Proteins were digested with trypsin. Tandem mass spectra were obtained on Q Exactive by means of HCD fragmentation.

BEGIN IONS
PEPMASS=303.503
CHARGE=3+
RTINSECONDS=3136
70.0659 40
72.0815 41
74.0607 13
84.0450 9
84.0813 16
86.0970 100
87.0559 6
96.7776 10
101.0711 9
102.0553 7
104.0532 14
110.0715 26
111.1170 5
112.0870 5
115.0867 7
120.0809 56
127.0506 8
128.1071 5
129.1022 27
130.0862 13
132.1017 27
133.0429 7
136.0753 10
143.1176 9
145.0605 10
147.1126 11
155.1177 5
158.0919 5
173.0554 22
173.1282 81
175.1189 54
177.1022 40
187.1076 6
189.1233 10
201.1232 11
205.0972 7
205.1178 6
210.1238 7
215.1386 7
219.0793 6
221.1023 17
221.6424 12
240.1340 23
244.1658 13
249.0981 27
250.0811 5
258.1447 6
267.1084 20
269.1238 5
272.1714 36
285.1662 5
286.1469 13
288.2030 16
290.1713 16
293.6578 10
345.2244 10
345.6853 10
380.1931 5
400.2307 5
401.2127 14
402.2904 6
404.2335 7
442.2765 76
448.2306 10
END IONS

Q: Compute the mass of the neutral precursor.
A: In daltons, 907.487, from (m/z − 1.00728) × 3.

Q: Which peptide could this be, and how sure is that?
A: SIEHPAVR
Certainty: high

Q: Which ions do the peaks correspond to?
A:
imm. P: 70.0659
imm. V: 72.0815
imm. E-H2O: 84.0450
imm. L/I: 86.0970
imm. E: 102.0553
imm. H: 110.0715
imm. R-NH3: 112.0870
y1-NH3: 158.0919
a2: 173.1282
y1: 175.1189
b2: 201.1232
y4²⁺: 221.6424
internal-EH-H2O: 249.0981
internal-EH: 267.1084
y5²⁺: 290.1713
y3: 345.2244
y6-H2O²⁺: 345.6853
internal-IEH: 380.1931
y4: 442.2765

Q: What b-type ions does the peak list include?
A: b2.

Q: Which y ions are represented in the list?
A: y1, y3, y4 and y5.